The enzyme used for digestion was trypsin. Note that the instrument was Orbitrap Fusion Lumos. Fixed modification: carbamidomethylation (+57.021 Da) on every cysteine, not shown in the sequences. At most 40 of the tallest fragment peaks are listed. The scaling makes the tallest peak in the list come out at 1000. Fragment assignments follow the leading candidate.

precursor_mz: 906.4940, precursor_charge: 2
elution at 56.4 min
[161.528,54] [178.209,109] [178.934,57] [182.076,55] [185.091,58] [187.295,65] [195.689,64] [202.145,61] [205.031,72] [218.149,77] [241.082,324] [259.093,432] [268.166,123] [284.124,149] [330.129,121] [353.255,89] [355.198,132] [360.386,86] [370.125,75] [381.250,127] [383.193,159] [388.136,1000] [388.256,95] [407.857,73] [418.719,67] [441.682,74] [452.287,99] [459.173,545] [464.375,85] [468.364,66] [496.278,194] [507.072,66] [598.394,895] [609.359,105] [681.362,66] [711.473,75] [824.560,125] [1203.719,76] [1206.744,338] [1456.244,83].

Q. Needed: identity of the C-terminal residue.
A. K, lysine.

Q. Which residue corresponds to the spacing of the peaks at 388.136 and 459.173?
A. The gap equals 71.037 and corresponds to alanine (A), which has a residue mass of 71.037.

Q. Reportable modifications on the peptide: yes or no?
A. Yes, the peptide has acetylation on the N-terminus.

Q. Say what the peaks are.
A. 218.149 -> y2+ +AK | 388.256 -> y4+ +GI | 598.394 -> y6+ +PL | 711.473 -> y7+ +I | 824.560 -> y8+ +L | 1206.744 -> y12+ | 259.093 -> b2+ +[Acetyl]-SE | 388.136 -> b3+ +E | 459.173 -> b4+ +A | 241.082 -> b2-H2O+ | 370.125 -> b3-H2O+ | 268.166 -> int. PLG | 284.124 -> int. PDA | 330.129 -> int. EEA | 381.250 -> int. IPLG | 383.193 -> int. PDAV | 452.287 -> int. PLGIA | 496.278 -> int. PDAVL | 609.359 -> int. PDAVLI

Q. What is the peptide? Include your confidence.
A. [Acetyl]-SEEAFPDAVLIPLGIAK, very high